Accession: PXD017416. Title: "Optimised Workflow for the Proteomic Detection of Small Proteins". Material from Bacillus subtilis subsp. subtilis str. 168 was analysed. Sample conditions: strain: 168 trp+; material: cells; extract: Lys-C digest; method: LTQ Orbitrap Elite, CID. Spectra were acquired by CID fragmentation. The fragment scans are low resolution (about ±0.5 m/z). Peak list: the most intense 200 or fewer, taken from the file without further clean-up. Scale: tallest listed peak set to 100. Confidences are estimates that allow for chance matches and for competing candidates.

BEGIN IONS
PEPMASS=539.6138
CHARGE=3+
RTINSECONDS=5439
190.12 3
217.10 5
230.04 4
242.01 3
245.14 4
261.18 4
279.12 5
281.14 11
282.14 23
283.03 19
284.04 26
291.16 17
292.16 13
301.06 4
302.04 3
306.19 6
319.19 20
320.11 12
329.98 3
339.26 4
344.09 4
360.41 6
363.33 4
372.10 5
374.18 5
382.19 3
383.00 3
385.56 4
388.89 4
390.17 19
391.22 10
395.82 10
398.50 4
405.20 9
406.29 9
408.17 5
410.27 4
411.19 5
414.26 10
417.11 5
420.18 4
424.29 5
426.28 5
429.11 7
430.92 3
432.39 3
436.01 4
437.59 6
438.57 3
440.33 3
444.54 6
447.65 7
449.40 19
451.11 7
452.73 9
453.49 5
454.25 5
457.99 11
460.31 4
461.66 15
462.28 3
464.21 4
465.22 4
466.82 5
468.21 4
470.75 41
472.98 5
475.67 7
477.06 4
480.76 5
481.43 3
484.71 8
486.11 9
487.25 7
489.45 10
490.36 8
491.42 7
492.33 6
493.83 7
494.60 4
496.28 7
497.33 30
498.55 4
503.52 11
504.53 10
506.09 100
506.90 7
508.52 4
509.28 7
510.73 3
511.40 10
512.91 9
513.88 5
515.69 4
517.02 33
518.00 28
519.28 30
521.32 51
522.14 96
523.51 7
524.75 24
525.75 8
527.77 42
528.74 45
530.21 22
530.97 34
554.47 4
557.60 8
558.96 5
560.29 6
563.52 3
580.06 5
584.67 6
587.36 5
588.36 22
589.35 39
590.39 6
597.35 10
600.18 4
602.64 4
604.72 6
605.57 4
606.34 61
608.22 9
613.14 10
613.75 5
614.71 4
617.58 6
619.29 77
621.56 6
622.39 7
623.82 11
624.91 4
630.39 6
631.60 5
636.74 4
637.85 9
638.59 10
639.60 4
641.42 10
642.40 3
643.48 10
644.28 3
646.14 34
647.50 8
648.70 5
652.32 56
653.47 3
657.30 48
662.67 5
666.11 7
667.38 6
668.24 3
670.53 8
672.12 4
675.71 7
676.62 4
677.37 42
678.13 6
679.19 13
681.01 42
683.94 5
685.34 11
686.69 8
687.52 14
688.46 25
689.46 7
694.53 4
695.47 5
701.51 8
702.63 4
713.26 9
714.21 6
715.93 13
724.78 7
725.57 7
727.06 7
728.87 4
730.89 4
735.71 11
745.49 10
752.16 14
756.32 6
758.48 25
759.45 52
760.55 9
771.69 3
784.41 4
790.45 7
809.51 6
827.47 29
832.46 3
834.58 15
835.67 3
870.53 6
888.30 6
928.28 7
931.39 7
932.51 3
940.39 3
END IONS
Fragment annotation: none made
Matches: no peptide assigned
Precursor neutral mass: 1615.820 Da